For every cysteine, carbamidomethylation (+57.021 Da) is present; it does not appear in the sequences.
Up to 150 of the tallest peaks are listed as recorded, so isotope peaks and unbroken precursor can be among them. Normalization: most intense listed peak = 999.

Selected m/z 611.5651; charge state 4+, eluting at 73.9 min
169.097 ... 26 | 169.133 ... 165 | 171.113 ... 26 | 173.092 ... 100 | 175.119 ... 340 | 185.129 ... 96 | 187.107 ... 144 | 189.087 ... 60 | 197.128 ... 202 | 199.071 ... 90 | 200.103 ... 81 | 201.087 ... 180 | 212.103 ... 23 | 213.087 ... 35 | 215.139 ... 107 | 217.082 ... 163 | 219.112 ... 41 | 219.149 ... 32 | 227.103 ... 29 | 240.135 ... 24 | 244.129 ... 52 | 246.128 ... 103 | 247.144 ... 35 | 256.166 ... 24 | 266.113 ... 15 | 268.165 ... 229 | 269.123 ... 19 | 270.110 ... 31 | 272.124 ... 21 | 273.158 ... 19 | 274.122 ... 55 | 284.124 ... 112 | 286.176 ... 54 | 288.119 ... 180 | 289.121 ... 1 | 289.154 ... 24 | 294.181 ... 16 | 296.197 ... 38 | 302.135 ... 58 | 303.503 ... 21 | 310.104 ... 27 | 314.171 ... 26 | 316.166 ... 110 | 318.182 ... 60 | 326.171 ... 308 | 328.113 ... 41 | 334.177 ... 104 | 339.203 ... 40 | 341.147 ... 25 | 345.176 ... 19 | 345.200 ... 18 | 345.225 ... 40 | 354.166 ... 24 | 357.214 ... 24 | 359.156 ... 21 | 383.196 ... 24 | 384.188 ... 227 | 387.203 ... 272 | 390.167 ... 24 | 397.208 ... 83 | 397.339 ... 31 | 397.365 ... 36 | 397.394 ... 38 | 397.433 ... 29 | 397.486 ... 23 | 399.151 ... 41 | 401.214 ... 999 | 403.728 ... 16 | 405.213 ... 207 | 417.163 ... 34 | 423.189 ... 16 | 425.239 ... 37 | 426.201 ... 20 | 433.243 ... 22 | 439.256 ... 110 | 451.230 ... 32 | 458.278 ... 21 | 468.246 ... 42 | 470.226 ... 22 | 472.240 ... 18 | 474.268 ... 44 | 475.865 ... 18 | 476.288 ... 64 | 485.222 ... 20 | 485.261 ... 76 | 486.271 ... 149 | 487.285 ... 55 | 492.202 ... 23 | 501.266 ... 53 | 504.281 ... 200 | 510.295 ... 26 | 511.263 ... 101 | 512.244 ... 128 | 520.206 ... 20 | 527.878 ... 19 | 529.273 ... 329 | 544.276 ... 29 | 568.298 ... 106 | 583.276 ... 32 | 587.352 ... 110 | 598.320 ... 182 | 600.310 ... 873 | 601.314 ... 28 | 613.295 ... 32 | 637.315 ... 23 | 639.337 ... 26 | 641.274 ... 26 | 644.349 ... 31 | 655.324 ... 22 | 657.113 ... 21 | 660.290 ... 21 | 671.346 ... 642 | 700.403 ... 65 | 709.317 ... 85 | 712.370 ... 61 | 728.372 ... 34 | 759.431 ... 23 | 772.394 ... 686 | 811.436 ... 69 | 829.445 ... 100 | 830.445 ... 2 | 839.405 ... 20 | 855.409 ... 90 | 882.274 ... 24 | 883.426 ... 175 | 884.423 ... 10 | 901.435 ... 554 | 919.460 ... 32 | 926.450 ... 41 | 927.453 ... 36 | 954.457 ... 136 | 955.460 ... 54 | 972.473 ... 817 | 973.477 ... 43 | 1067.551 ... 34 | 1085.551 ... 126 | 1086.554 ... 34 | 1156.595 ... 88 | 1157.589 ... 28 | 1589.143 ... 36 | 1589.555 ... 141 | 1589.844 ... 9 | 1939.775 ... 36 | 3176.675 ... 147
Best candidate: VSVFAPVELESEALAETAAQPER
Confidence: 99%
Other possibilities: none
PTMs: none
Chemical formula: C107H171N27O38
Monoisotopic mass: 2442.2278 Da
Error: +1.4 ppm
Cleavages seen: 16 of 22
Identified fragments: 169.097: b2-H2O; 169.133: internal PV-CO; 173.092: internal TA; 175.119: y1; 185.129: internal AL; 187.107: b2; 189.087: internal ES-CO; 197.128: internal PV; 199.071: internal ES-H2O; 200.103: internal AQ; 201.087: internal EA; 217.082: internal ES; 219.112: internal FA; 219.149: internal VF-CO; 227.103: internal PE; 244.129: internal TAA; 247.144: internal VF; 256.166: internal ALA; 268.165: b3-H2O; 270.110: internal SEA-H2O; 284.124: internal AET-H2O; 286.176: b3; 288.119: internal SEA; 289.121: internal SEA isotope; 302.135: internal AET; 314.171: internal EAL; 316.166: internal FAP; 318.182: internal VFA; 326.171: internal PVE; 334.177: internal SVF; 384.188: y3-NH3; 397.208: internal APVE; 401.214: y3; 405.213: internal SVFA; 417.163: internal ESEA; 426.201: internal AQPE; 433.243: b4; 439.256: internal PVEL; 476.288: a5; 486.271: b5-H2O; 504.281: b5; 511.263: y4-H2O; 512.244: y4-NH3; 529.273: y4; 568.298: internal PVELE; 600.310: y5; 601.314: y5 isotope; 655.324: internal PVELES; 671.346: y6; 700.403: b7; 772.394: y7; 811.436: b8-H2O; 829.445: b8; 830.445: b8 isotope; 883.426: y8-H2O; 884.423: y8-H2O isotope; 901.435: y8; 954.457: y9-H2O; 955.460: y9-H2O isotope; 972.473: y9; 973.477: y9 isotope; 1067.551: y10-H2O; 1085.551: y10; 1086.554: y10 isotope; 1156.595: y11; 1157.589: y11 isotope

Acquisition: Sample origin: Schistosoma mansoni. Conditions of this sample: material: esophageal fragment; time: adult, 45 days after mouse infection. The peptides result from digestion with trypsin.